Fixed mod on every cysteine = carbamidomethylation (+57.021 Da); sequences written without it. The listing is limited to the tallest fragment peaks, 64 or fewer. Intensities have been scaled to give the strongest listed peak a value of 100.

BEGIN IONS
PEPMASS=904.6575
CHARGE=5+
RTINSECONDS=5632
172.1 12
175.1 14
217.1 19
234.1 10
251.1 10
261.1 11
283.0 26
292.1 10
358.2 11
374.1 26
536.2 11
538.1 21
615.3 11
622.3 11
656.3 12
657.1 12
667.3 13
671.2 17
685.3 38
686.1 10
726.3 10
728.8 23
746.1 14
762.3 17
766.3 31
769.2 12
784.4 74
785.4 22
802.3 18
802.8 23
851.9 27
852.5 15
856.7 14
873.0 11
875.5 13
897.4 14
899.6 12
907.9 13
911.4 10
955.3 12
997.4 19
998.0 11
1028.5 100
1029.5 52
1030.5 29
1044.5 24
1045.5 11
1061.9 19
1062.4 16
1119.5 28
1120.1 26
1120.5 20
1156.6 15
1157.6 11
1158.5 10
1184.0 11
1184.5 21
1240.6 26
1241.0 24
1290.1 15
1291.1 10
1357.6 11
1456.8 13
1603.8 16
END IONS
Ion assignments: [(175.1, "y1"), (1028.5, "y8"), (1156.6, "y9"), (622.3, "y10^2"), (1357.6, "y11"), (1456.8, "y12"), (1603.8, "y13"), (851.9, "y14^2"), (1184.5, "y19^2"), (1240.6, "y20^2"), (1290.1, "y21^2"), (251.1, "b2"), (538.1, "b5"), (685.3, "b6"), (784.4, "b7"), (667.3, "b6-H2O"), (766.3, "b7-H2O"), (686.1, "b6 13C"), (785.4, "b7 13C"), (1029.5, "y8 13C"), (1157.6, "y9 13C")]
Candidate sequences:
1) LHTDAFVPGQPFELQFLVLEN[+0.9840]EYQVFVNSKPICQFAHR - 70%
2) LHTDAFVPGQPFELQFLVLENEYQ[+0.9840]VFVNSKPICQFAHR - 20%
These differ only in where the modification sits.

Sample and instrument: Peptides were generated by digestion with trypsin. Fragmentation = HCD. Expect fragment mass errors of up to 0.5 m/z.